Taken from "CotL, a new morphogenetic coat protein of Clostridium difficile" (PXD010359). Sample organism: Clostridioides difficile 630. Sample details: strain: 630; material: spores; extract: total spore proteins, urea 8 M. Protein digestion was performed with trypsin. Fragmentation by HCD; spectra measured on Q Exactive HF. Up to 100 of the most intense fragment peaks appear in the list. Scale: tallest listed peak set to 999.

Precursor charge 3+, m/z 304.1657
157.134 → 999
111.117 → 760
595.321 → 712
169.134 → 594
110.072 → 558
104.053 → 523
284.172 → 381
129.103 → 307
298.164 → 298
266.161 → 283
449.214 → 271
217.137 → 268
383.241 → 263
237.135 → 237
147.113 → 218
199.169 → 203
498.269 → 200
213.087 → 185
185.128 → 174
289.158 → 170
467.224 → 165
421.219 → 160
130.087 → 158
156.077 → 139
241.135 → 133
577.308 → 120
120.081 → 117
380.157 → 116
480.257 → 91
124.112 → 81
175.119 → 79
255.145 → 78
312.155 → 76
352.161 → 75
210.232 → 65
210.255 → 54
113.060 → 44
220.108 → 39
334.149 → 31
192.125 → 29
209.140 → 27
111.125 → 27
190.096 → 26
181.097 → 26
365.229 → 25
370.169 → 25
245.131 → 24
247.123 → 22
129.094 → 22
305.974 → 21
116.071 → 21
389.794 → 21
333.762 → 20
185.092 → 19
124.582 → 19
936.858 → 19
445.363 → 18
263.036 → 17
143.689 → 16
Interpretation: ALMPDVHK, confident, 99%
Formula: C40H67N11O11S | Calculated mass: 909.4742 Da | Precursor mass error: +1.1 ppm | Matched intensity: 68% | Protein's organism: Clostridioides difficile | Neutral mass: 909.475 Da | Order not shown by the fragments: A1-L2
Assignments: 104.053 [Imm-M], 110.072 [Imm-H], 129.103 [y1-H2O], 130.087 [y1-NH3], 147.113 [y1], 157.134 [a2], 185.092 [int(PD-CO)], 185.128 [b2], 192.125 [y3++], 209.140 [int(VH-CO)], 213.087 [int(PD)], 217.137 [int(LM-CO)], 237.135 [int(VH)], 245.131 [int(LM)], 266.161 [y2-H2O], 284.172 [y2], 289.158 [y5-H2O++], 298.164 [y5++], 312.155 [int(PDV)], 352.161 [int(DVH)], 365.229 [y3-H2O], 383.241 [y3], 449.214 [int(PDVH)], 480.257 [y4-H2O], 498.269 [y4], 577.308 [y5-H2O], 595.321 [y5]